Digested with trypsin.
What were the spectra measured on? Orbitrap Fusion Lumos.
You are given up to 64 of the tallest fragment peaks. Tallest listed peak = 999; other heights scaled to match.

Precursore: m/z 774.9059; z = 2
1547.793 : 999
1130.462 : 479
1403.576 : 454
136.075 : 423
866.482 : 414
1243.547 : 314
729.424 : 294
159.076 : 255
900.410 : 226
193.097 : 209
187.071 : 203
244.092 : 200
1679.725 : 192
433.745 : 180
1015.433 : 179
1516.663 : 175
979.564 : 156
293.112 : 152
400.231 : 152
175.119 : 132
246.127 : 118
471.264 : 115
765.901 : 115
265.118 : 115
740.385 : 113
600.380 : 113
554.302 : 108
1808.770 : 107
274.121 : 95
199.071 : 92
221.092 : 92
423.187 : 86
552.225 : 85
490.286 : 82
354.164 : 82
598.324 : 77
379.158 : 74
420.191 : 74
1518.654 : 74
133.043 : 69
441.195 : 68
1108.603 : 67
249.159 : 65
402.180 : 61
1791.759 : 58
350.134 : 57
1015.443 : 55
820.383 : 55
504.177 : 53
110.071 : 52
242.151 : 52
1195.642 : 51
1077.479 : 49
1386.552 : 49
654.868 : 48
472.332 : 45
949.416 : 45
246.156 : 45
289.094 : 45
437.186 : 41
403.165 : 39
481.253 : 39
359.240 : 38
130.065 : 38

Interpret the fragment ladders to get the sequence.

With m/z 774.9059 and charge 2+, the precursor has a neutral mass of 1547.797 Da.

y ladder, starting at 19.018 for water plus a proton, read from the C-terminus:
y1 175.119: +156.101 = R
y2 246.156: +71.037 = A
y3 359.240: +113.084 = L/I
y5 600.380: +241.140 = maybe L/I + Q; order not shown
y6 729.424: +129.044 = E
y7 866.482: +137.058 = H
y8 979.564: +113.082 = L/I
y9 1108.603: +129.039 = E
y10 1195.642: +87.039 = S
From the last y ion to the whole peptide (MH+): 353.16 = a gap that this step does not resolve

b ions read from the N-terminal end; the starting point is a proton (1.007):
b(n) 354.164: +353.157 = a gap that this step does not resolve
b(n) 441.195: +87.031 = S
b(n) 820.383: +379.188 = a gap that this step does not resolve
b(n) 949.416: +129.033 = E
b(n) 1077.479: +128.063 = Q

From b 1077.479, y 359.240 and the neutral mass: 113.09 = L/I

From these steps alone: (353.157 Da)SELHEQLLAR. L = Leu or Ile.

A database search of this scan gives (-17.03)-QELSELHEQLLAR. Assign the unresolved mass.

(-17.03)-QEL weighs 353.159, for the gap of 353.157.
The whole peptide comes to 1547.794 Da, against 1547.797 measured.

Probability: 0.99
Annotation:
175.119  y1
246.156  y2
359.240  y3
600.380  y5
729.424  y6
866.482  y7
433.745  y7++
979.564  y8
490.286  y8++
1108.603  y9
1195.642  y10
598.324  y10++
654.868  y11++
354.164  b3
441.195  b4
820.383  b7
949.416  b8
1077.479  b9
423.187  b4-H2O
552.225  b5-H2O
402.180  b7-NH3++
765.901  prec-H2O++
110.071  imm H